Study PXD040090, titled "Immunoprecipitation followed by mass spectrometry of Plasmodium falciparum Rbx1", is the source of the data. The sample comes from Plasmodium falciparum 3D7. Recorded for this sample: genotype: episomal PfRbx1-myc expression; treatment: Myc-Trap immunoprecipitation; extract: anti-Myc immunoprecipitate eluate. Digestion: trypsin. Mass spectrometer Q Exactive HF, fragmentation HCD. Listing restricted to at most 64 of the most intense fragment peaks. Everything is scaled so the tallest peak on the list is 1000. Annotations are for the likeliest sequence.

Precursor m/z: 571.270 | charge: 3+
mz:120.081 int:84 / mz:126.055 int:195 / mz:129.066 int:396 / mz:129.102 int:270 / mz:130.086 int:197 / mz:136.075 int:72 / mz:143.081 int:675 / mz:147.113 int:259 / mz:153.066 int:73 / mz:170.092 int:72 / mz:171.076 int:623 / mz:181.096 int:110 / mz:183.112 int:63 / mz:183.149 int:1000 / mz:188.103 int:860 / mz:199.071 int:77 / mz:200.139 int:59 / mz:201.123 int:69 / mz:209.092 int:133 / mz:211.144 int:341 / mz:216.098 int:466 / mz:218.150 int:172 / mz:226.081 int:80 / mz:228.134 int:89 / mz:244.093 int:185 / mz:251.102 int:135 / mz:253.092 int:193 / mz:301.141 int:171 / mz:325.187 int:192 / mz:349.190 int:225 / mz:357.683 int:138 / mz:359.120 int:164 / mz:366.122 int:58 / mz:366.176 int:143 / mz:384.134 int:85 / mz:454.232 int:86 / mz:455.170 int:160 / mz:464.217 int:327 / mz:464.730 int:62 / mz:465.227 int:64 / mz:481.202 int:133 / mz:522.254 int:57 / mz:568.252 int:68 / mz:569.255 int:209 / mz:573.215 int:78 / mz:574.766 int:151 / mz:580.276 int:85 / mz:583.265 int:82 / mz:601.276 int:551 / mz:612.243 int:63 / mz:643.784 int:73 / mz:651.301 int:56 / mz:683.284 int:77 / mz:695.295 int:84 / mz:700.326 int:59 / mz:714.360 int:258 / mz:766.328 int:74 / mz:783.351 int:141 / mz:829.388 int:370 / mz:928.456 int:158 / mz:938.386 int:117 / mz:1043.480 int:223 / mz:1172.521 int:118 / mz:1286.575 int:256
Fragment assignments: y1 (147.113), y2 (218.150), y3 (349.190), y4 (464.217), y5 (601.276), y5 2+ (301.141), y6 (714.360), y6 2+ (357.683), y7 (829.388), y8 (928.456), y8 2+ (464.730), y9 (1043.480), y10 (1172.521), y11 (1286.575), y11 2+ (643.784), y12 2+ (700.326), b2 (216.098), b14 2+ (783.351), y1-H2O (129.102), y1-NH3 (130.086), y2-H2O (200.139), y2-NH3 (201.123), y5-H2O (583.265), b2-NH3 (199.071), b7-H2O (766.328), a2 (188.103), int(PL-CO) (183.149), int(PL) (211.144), int(NE-H2O) (226.081), int(LN) (228.134), int(NE) (244.093), int(HD) (253.092), int(PLN) (325.187), int(NED) (359.120), int(DIH) (366.176), int(HDM) (384.134), int(PLNE) (454.232), int(HDMA) (455.170), int(DIHD) (481.202), int(PLNED) (569.255), y8 2+ iso1 (465.227)
Peptide: NTPLNEDVDIHDMAK, 99%
Modified residues: none | Elemental formula: C71H114N20O27S | Calculated monoisotopic mass: 1710.7883 Da | Explained intensity: 71% | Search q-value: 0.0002 | Protein's organism: Plasmodium falciparum | Precursor neutral mass: 1710.788 Da | Residues whose order the peaks leave open: N1-T2